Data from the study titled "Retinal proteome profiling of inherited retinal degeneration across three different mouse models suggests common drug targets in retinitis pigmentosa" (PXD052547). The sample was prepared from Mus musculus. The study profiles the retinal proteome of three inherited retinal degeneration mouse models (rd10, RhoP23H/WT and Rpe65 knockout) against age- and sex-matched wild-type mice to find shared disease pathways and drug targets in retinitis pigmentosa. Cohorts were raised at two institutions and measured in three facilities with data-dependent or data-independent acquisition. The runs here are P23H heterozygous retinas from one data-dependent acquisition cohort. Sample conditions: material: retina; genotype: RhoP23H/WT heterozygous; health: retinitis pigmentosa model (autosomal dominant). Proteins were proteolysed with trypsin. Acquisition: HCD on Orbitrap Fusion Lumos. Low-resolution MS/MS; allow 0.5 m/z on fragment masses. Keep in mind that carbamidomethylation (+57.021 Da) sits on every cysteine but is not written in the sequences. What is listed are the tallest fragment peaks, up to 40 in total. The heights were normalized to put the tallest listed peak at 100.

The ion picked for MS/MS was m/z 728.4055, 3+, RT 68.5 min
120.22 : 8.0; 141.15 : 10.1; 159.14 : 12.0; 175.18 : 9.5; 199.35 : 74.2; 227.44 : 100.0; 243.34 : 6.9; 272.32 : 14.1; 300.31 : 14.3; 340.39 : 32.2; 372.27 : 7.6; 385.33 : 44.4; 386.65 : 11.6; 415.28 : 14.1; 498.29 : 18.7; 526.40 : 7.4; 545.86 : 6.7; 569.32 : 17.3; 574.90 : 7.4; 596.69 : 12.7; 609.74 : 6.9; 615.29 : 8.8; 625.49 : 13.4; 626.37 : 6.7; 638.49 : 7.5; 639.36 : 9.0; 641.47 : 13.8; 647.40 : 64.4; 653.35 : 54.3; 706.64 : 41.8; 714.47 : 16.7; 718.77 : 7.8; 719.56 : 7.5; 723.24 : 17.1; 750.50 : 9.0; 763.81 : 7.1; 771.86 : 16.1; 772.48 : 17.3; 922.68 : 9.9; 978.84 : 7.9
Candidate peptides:
1. LIIWDSYTTNK(carb)VHAIPLR: 80%
2. anything else: 20%
Precursor neutral mass: 2182.195 Da
Peak identities:
* 227.44 = b2
* 199.35 = a2
* 653.35 = y16+++
* 385.33 = y3
* 706.64 = y6
* 340.39 = b3
* 498.29 = y4
* 569.32 = y5
* 771.86 = y13++
* 641.47 = b5
* 596.69 = y10++
* 159.14 = immonium W
* 922.68 = y15++
* 175.18 = y1
* 526.40 = b4
* 545.86 = y9++